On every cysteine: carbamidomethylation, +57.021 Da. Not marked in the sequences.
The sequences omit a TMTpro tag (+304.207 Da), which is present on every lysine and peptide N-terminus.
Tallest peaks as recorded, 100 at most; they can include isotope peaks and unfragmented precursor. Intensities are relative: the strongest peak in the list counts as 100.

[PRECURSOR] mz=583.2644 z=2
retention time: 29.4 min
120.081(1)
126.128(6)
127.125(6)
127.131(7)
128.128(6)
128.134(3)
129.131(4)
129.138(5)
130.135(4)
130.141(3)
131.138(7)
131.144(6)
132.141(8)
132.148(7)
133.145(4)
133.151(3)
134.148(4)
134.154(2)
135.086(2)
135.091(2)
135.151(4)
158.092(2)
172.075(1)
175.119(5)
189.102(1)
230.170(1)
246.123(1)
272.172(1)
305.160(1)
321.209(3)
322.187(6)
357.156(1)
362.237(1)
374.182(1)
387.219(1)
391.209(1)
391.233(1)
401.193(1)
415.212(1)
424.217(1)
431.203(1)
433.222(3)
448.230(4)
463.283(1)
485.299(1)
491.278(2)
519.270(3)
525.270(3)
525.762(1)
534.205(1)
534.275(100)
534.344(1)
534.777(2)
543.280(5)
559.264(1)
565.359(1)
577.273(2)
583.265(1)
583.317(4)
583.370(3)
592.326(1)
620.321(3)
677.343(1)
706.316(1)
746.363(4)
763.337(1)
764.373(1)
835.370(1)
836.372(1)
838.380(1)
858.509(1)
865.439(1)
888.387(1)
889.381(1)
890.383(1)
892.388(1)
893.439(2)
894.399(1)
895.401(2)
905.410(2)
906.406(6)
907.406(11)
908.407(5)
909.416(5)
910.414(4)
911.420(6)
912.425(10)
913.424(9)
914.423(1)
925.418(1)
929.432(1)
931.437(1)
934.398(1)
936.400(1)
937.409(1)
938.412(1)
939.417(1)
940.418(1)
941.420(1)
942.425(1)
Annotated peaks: precursor-H3PO4^2 534.28, tag reporter 132.14, tag reporter 127.13, tag reporter 132.15, tag reporter 131.14, tag reporter 126.13, tag reporter 127.13, tag reporter 128.13, y_2 322.19, tag reporter 131.14, y_1 175.12, tag reporter 129.14, b_5-H3PO4 746.36, y_4-H3PO4 448.23, tag reporter 130.14, tag reporter 129.13, tag reporter 134.15, tag reporter 133.15, tag reporter 135.15, tag reporter 128.13, tag reporter 133.15, tag reporter 130.14, b_3 620.32, tag reporter 134.15, b_2 491.28, y_5-H3PO4 577.27, precursor-H3PO4^2+i 534.78, b_6-H3PO4 893.44, y_1-NH3 158.09, precursor^2 583.27, b_4 677.34, imm(F) 120.08, y_2-NH3 305.16, a_3 592.33, b_1 362.24, a_2 463.28, y_3-H3PO4 391.21, y_6-H3PO4 706.32
Hits:
1) GEEGS(ph)FR: 99%
Elemental formula: C40[13C]7H74N11[15N]2O19P; Monoisotopic mass: 1164.5137 Da; Precursor mass error: +0.5 ppm; Explained intensity: 67%; Cleavages seen: 6 of 6; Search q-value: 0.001; Protein match: Unconventional myosin-XVIIIa (MYO18A, Q92614); Organism: Homo sapiens; Observed mass: 1164.514 Da; Order taken from the database: none

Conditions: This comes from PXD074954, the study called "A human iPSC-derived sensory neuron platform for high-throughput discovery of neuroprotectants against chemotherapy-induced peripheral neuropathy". Species: Homo sapiens. Recorded for this sample: run type: fraction series; extract: Fe-NTA phosphopeptide enrichment; fraction: 17. The protein sample was treated with trypsin for digestion. For these measurements the instrument was Orbitrap Ascend and fragmentation was done by HCD.